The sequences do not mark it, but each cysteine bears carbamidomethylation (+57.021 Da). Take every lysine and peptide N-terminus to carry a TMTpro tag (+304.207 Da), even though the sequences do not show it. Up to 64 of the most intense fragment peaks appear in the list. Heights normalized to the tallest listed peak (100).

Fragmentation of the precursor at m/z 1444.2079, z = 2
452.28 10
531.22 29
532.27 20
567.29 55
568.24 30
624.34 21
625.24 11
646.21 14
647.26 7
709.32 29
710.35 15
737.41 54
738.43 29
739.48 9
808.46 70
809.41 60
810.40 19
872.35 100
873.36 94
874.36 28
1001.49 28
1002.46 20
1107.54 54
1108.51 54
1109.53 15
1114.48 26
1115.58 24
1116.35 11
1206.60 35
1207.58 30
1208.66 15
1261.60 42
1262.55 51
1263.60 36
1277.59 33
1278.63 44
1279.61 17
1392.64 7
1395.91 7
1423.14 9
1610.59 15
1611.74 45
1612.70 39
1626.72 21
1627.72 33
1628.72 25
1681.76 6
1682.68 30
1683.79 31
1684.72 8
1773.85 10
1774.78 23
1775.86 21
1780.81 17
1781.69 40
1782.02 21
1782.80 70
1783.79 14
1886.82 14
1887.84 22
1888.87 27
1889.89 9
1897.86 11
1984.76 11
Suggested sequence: FDGIAPSDVAYWFLEPEDATPSR (0.99)
PTMs: only the fixed ones
Formula: C127[13C]7H192N28[15N]2O41
Mass error: -0.8 ppm
Measured neutral mass: 2886.401 Da
Order taken from the database: P6-D8, Y11-W12, P16-E17, A19-R23
Ion assignments: 452.28 -> b1+; 531.22 -> y5+; 567.29 -> b2+; 624.34 -> b3+; 625.24 -> b3+ M+1; 646.21 -> y6+; 647.26 -> y6+ M+1; 709.32 -> a4+; 737.41 -> b4+; 738.43 -> b4+ M+1; 808.46 -> b5+; 872.35 -> y8+; 1001.49 -> y9+; 1002.46 -> y9+ M+1; 1107.54 -> b8+; 1114.48 -> y10+; 1206.60 -> b9+; 1207.58 -> b9+ M+1; 1261.60 -> y11+; 1277.59 -> b10+; 1610.59 -> y13+; 1626.72 -> b12+; 1681.76 -> y14+; 1773.85 -> b13+; 1780.81 -> y15+; 1886.82 -> b14+

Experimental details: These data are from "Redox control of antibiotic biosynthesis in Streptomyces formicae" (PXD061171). Sample source (organism): Streptomyces formicae. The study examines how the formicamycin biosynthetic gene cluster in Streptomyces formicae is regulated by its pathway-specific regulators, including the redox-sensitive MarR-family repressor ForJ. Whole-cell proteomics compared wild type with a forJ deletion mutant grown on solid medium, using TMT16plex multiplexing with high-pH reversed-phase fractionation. Conditions of this sample: material: whole-cell biomass; medium: SFM agar; time: 5 days growth. Proteins were cut into peptides with trypsin. MS/MS on Orbitrap Eclipse, fragmentation by CID. The fragment scans are low resolution (about ±0.5 m/z).